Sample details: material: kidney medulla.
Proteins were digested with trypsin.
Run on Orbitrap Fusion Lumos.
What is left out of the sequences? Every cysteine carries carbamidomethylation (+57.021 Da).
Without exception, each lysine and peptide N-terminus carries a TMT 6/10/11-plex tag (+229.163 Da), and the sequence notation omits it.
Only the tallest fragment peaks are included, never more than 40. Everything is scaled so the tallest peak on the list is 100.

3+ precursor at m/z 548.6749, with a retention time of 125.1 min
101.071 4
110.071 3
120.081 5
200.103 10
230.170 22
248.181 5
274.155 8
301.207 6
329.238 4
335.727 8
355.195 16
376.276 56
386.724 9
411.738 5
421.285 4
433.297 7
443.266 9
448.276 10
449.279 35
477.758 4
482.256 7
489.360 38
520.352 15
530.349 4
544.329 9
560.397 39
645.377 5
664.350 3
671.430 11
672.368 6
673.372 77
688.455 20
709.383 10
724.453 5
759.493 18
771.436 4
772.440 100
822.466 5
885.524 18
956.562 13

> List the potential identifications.
VSGAEVIAQALK
Conf.: confident, 99%
Other contenders: none

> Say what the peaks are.
101.071 immonium Q, 200.103 AQ internal, 230.170 whole tag, 329.238 b1, 376.276 y1, 489.360 y2, 544.329 b4, 560.397 y3, 645.377 a5, 671.430 y4-NH3, 673.372 b5, 688.455 y4, 759.493 y5, 772.440 b6, 885.524 b7, 956.562 b8

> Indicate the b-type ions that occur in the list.
b1, b4, b5, b6, b7 and b8.

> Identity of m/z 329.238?
The ion observed at m/z 329.238 is b1. It represents the first residue (V), charge 1+.

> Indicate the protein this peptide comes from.
2-hydroxyacyl-CoA lyase (HACL1, A0ABI7ZXF7), residues 17 to 28.

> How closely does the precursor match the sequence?
Calculated m/z 548.6747 implies an error of +0.3 ppm.